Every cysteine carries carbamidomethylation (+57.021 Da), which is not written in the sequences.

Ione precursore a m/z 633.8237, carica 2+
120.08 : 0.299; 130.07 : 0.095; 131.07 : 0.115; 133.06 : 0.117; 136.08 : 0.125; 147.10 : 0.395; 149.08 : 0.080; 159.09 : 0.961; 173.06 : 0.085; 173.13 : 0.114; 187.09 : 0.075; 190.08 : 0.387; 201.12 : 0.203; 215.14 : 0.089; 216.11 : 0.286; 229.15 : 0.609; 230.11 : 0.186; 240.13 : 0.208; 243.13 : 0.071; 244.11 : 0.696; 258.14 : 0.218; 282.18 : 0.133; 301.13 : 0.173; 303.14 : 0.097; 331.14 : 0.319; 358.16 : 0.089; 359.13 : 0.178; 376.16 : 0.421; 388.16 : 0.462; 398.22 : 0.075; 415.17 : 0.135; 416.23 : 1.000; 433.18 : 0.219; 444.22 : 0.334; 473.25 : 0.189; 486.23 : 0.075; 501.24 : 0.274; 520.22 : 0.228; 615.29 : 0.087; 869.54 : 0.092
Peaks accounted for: 136.08 is immonium Y, 215.14 is a2+, 243.13 is b2+, 358.16 is b3+
Candidates: {"LEDLLMVYDR": "toss-up"}

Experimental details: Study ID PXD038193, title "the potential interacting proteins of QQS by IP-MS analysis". The material is from Arabidopsis thaliana. Sample conditions: material: anthers; time: flower stage 12-15; genotype: QQS overexpression (35S:QQS-GFP); extract: anti-GFP immunoprecipitation. Protein cleavage by trypsin. The instrument was LTQ, and the fragmentation method was HCD.